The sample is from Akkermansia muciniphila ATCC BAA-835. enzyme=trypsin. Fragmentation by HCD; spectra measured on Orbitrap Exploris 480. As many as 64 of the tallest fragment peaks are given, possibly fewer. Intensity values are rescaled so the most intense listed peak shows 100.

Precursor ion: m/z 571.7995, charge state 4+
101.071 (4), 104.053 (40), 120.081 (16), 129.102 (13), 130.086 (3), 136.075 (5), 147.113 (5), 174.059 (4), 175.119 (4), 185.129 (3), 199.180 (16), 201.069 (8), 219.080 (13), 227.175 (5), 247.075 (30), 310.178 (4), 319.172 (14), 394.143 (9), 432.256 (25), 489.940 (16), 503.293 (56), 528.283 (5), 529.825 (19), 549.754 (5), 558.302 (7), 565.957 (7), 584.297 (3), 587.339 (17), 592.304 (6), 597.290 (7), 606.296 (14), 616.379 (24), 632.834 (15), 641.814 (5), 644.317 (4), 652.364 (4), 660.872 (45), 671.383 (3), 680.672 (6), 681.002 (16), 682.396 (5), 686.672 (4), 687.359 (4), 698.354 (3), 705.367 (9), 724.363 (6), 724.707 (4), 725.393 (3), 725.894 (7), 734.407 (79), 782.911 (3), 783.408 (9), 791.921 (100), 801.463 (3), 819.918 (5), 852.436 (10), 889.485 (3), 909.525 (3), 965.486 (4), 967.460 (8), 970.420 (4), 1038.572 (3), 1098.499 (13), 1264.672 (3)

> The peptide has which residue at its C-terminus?
Lysine, written K.

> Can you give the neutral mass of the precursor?
Neutral mass = 4 × (m/z − 1.00728) = 2283.169 Da.

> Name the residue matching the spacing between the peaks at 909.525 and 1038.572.
A gap of 129.047 fits glutamate (E), residue mass 129.043.

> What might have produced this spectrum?
LLQYQKDMPEENIKMLYK - confident

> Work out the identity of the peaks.
147.113 [y1]; 310.178 [y2]; 682.396 [y5]; 909.525 [y7]; 1038.572 [y8]; 584.297 [y9^2+]; 1264.672 [y10]; 632.834 [y10^2+]; 698.354 [y11^2+]; 819.918 [y13^2+]; 965.486 [y15^2+]; 686.672 [y16^3+]; 724.363 [y17^3+]; 227.175 [b2]; 889.485 [b7]; 129.102 [y1-H2O]; 130.086 [y1-NH3]; 199.180 [a2]; 101.071 [imm. Q]; 104.053 [imm. M]; 136.075 [imm. Y]
Looks chimeric with: MDFFDRTGKIAIGSR/3 at m/z 571.96, with 175.119 [y1]; 247.075 [b2]; 319.172 [y3]; 394.143 [b3]; 432.256 [y4]; 503.293 [y5]; 616.379 [y6]; 1098.499 [b9]